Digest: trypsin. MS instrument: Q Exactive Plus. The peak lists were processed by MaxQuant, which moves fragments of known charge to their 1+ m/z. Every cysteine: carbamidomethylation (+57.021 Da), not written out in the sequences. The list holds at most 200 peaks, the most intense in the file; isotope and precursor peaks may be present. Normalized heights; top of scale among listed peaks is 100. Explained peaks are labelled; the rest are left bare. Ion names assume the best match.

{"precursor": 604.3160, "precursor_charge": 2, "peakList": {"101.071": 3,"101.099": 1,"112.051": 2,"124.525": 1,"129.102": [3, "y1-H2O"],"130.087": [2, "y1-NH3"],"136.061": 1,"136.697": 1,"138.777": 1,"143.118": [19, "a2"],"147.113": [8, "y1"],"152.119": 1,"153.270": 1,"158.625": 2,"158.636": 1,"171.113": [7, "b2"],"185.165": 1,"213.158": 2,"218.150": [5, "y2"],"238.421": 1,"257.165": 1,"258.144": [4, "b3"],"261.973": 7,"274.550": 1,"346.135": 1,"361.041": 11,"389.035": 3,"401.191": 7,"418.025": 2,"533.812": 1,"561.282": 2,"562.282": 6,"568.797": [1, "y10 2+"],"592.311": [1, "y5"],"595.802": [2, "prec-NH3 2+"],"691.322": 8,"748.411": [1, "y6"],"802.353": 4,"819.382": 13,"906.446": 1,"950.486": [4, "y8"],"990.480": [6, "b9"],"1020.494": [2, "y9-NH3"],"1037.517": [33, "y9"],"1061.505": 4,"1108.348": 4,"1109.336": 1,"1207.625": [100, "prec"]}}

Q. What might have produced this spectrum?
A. AVSMARPYNAK
Reliability: confident, 99%

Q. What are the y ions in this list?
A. y1, y2, y5, y6, y8, y9 and y10.

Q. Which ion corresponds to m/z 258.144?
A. At m/z 258.144 the ion is b3, which denotes the first 3 residues (AVS), charge 1+.

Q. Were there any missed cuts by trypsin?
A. No site was missed.

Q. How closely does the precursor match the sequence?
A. Referenced to the computed m/z of 604.3162, the error is -0.4 ppm.